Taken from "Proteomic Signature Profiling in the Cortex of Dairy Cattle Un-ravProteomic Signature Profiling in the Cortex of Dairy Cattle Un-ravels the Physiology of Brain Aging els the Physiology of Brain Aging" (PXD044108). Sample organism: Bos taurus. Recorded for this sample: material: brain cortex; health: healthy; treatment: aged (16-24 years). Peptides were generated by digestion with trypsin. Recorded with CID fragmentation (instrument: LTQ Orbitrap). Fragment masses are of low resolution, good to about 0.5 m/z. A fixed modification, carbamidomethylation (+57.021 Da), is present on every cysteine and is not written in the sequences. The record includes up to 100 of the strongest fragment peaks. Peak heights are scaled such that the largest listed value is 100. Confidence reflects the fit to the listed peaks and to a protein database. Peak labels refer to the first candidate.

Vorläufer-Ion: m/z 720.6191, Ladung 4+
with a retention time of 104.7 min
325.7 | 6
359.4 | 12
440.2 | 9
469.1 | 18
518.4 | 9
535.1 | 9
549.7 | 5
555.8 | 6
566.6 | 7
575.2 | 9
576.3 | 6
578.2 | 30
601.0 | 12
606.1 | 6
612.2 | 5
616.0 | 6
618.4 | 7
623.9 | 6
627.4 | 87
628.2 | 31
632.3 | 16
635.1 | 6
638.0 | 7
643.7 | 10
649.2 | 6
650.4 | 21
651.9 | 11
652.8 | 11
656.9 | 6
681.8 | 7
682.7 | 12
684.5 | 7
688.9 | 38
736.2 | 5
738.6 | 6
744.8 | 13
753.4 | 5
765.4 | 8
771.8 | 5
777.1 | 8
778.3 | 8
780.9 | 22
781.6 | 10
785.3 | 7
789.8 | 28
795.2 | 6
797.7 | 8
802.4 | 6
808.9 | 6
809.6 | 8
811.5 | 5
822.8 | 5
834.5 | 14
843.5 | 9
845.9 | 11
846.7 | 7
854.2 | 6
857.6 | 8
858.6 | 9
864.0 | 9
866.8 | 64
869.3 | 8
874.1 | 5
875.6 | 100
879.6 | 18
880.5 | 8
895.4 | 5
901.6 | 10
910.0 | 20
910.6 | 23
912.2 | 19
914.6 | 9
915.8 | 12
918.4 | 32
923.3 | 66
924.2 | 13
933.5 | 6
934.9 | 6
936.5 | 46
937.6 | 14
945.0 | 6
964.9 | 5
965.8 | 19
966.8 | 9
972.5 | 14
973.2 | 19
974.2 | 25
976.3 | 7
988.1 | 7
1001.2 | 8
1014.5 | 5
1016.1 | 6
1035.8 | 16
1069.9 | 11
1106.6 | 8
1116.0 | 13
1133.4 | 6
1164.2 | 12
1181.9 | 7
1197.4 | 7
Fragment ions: y3 359.4 | y10^2 518.4 | y11^2 575.2 | b17^3 578.2 | y5-H2O or y12^2 632.3 | y5 650.4 | y6 765.4 | b17-H2O^2 857.6 | b17^2 866.8 | y8 879.6 | y8 iso1 880.5 | a10 901.6 | b18^2 923.3 | y9 936.5 | y9 iso1 937.6 | b19^2 972.5 | y18^2 976.3 | b20^2 1001.2 | y10 1035.8 | y21^2 or b23-H2O^2 1106.6 | b23^2 1116.0 | b24^2 1197.4
Top candidate: KKPSIGGGGFSDKDLEDIVGGGDYKPDK (99%)
PTMs: none
Formula: C126H199N33O44
Explained intensity: 30%
Bond coverage: 9 of 27
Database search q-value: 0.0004
Protein: CD99 antigen-like protein 2 (CD99L2, A1A4K1)
Observed mass: 2878.447 Da